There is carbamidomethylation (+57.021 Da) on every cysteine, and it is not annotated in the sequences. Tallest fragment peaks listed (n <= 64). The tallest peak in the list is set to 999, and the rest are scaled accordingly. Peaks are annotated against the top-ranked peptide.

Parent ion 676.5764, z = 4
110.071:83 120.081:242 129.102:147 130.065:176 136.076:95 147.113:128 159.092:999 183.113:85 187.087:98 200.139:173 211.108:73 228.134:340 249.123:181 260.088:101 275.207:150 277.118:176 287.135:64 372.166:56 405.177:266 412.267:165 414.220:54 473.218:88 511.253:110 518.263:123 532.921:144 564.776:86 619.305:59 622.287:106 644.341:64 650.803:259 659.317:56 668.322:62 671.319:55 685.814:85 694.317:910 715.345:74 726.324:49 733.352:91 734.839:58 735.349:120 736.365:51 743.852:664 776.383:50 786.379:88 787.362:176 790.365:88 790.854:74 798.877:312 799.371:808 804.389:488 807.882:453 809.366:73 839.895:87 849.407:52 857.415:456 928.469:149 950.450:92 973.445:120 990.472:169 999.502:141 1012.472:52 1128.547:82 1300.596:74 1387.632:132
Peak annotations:
  110.071 immonium H
  120.081 immonium F
  129.102 y1-H2O
  147.113 y1
  159.092 immonium W
  200.139 int VQ-CO
  228.134 int VQ
  249.123 a2
  260.088 int SGD
  275.207 y2
  277.118 b2
  287.135 int TNA
  372.166 int NAW
  405.177 b3
  412.267 y3
  473.218 int TNAW
  518.263 b4
  564.776 y9²⁺
  619.305 b5
  622.287 y10²⁺
  650.803 y11²⁺
  694.317 y12²⁺
  715.345 b6-H2O
  733.352 b6
  743.852 y13²⁺
  786.379 b7-H2O
  787.362 b7-NH3
  798.877 y14-H2O²⁺
  799.371 y14-NH3²⁺
  804.389 b7
  807.882 y14²⁺
  857.415 y15²⁺
  928.469 y7
  950.450 y16²⁺
  973.445 b8-NH3
  990.472 b8
  999.502 y8
  1128.547 y9
  1300.596 y11
  1387.632 y12
Possible peptides:
- FEQITNAWVQVSGDEAENCIHKK, 99%
Modifications: only the fixed ones
Chemical formula: C117H179N33O39S
Share of listed intensity explained: 83%
Measured neutral mass: 2702.276 Da

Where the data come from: Sample details: run type: standard. MS/MS fragmentation: HCD. The sample consists of synthetic peptides.